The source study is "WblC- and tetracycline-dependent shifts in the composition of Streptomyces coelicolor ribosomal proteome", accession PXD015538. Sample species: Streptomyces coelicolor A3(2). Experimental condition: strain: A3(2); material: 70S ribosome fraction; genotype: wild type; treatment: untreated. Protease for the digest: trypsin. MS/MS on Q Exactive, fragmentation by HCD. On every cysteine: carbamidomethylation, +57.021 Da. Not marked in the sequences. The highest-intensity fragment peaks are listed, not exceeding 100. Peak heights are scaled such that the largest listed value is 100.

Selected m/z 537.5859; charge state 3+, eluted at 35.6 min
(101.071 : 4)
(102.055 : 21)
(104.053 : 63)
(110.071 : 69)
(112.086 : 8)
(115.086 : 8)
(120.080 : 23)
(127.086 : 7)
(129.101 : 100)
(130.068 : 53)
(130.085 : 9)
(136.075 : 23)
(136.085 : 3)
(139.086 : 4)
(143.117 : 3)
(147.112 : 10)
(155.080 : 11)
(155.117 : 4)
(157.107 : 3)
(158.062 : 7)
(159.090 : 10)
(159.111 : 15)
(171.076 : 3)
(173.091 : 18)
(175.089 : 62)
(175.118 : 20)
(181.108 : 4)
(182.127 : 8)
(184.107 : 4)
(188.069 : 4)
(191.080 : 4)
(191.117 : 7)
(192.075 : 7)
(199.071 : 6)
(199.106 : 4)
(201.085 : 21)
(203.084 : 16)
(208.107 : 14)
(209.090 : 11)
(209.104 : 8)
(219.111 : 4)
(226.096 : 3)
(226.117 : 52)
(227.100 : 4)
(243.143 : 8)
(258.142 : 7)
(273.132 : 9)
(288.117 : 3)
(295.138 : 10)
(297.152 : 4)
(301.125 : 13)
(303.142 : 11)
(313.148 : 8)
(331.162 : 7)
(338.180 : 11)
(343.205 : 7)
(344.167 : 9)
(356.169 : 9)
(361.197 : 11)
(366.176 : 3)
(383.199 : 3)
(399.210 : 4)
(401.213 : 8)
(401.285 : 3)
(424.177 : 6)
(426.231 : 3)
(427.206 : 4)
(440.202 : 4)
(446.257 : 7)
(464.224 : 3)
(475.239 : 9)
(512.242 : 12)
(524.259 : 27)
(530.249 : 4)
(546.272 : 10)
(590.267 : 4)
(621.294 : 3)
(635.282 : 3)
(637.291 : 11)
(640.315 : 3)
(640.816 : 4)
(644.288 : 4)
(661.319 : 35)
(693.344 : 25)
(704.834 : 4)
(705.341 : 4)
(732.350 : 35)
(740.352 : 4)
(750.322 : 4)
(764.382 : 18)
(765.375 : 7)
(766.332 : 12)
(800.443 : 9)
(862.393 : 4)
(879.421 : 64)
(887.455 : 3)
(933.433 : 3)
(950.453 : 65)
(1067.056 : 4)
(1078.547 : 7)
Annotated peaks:
- y2, 361.20
- y3, 524.26
- y4, 661.32
- y4^2+, 331.16
- y5, 732.35
- y6, 879.42
- y7, 950.45
- y8, 1078.55
- y10^2+, 640.32
- y11^2+, 704.83
- y12^2+, 740.35
- b2, 203.08
- b8^2+, 440.20
- y2-NH3, 344.17
- y4-NH3, 644.29
- y6-NH3, 862.39
- y7-NH3, 933.43
- a2, 175.09
- internal AE-CO, 173.09
- internal AF-CO, 191.12
- internal AE, 201.09
- internal AF, 219.11
- internal NK, 243.14
- internal HY-CO, 273.13
- internal AES, 288.12
- internal HY, 301.13
- internal FAH, 356.17
- internal SNKA, 401.21
- internal AFAH, 427.21
- immonium E, 102.06
- immonium M, 104.05
- immonium H, 110.07
- immonium R-NH3, 112.09
- immonium F, 120.08
- immonium Y, 136.08
- immonium W, 159.09
- y10^2+ iso1, 640.82
- y11^2+ iso1, 705.34
Assignment: MAESNKAFAHYRW, 99%
Mods: none
Precursor error: -6.3 ppm
Bonds covered: 10 of 12
Protein match: Small ribosomal subunit protein uS7 (rspG, Q9L0K4)
Measured neutral mass: 1609.736 Da